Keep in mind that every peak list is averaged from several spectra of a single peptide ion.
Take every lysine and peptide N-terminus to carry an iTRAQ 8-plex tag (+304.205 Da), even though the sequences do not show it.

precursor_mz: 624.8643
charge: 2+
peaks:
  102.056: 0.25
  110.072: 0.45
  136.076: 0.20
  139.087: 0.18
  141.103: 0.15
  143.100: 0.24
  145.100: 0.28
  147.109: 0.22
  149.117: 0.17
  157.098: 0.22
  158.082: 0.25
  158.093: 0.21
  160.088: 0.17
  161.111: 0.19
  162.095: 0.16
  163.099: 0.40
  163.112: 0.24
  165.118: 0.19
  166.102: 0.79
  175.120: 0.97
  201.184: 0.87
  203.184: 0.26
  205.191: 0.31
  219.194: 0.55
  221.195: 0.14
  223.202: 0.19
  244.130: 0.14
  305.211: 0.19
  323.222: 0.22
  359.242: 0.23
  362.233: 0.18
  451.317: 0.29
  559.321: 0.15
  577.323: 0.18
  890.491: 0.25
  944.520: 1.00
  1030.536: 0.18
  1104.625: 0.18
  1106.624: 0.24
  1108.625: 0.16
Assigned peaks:
175.12 → y1
359.24 → y3
559.32 → y5
362.23 → b1
577.32 → b3
890.49 → b6
158.09 → y1-NH3
102.06 → immonium E
305.21 → tag ion
Rank 1: GNTLAELAR (almost certain, 99%)
Mods: only the fixed ones; Molecular formula: C46[13C]7H93N16[15N]O17; Theoretical neutral mass: 1247.7141 Da; Matched intensity: 22%; Cleavages seen: 5 of 8; Order not shown by the fragments: N2-T3, A5-E6, L7-A8

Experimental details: Sample from Escherichia coli. Fragmentation used: HCD.